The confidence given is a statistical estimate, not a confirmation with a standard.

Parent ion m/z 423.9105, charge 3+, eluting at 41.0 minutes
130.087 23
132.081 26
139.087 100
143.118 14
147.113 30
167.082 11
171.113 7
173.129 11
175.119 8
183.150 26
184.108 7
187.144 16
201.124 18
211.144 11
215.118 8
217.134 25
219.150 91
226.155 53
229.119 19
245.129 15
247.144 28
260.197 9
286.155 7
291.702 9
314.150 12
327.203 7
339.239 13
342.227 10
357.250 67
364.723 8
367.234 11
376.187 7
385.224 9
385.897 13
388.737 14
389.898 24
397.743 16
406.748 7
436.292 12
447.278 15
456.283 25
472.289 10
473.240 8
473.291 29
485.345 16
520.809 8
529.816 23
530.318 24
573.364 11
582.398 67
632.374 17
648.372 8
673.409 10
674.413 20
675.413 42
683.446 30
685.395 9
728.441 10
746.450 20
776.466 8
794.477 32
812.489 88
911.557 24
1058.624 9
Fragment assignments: 147.113 = y(1) +K, 260.197 = y(2) +I, 357.250 = y(3) +P, 485.345 = y(4) +K, 582.398 = y(5) +P, 291.702 = y(5)²⁺, 683.446 = y(6) +T, 342.227 = y(6)²⁺, 812.489 = y(7) +E, 406.748 = y(7)²⁺, 911.557 = y(8) +V, 456.283 = y(8)²⁺, 1058.624 = y(9) +F, 529.816 = y(9)²⁺, 385.897 = y(10)³⁺ +P, 130.087 = y(1)-NH3, 339.239 = y(3)-H2O, 794.477 = y(7)-H2O, 397.743 = y(7)-H2O²⁺, 447.278 = y(8)-H2O²⁺, 520.809 = y(9)-H2O²⁺, 184.108 = a(2), 327.203 = int TPK, 376.187 = int FVE, 436.292 = int PKPI, 473.240 = int PFVE, 530.318 = y(9)²⁺ isotope
Top hit: (cam)-GPFVETPKPIK
Confidence in the match: 0.75
Neutral mass: 1268.710 Da

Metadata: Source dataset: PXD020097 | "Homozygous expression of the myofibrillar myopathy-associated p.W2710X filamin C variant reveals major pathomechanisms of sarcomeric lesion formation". The origin of the sample is Mus musculus. Peptides were produced with trypsin as the protease. Data acquired on Q Exactive.